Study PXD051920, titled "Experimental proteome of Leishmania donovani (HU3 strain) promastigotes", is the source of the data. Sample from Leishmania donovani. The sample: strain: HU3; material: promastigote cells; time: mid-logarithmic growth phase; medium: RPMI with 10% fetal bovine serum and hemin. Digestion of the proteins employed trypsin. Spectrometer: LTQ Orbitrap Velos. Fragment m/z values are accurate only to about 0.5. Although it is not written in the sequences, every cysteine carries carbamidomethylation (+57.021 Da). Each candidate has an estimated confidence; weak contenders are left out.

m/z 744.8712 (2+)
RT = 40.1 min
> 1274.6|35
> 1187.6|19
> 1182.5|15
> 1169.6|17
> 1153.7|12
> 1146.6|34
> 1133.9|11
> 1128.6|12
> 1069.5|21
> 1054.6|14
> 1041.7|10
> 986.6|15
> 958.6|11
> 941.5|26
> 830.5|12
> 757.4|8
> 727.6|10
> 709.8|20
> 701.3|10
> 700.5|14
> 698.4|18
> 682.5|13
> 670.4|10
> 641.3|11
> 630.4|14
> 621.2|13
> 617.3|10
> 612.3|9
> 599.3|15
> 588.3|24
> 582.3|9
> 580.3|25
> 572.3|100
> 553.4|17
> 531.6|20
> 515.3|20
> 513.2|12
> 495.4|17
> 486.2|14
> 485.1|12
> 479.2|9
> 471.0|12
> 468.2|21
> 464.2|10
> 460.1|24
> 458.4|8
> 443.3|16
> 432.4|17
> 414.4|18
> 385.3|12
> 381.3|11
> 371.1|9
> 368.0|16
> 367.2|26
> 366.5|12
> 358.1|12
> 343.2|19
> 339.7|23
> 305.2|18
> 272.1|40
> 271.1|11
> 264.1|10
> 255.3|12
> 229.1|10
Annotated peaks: 272.1 y2 | 343.2 y3 | 414.4 y4 | 572.3 y6 | 830.5 y8 | 958.6 y9 | 1187.6 y11 | 1274.6 y12 | 1146.6 b11 | 468.2 y5-NH3 | 941.5 y9-NH3 | 1069.5 y10-NH3 | 1169.6 y11-H2O | 385.3 b4-H2O | 513.2 b5-H2O | 641.3 b6-H2O | 1128.6 b11-H2O
Suggested sequence: LTSTQQEESAAAPR [0.99]
Modifications: none
Elemental formula: C60H101N19O25
Monoisotopic mass: 1487.7216 Da
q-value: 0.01
Observed mass: 1487.728 Da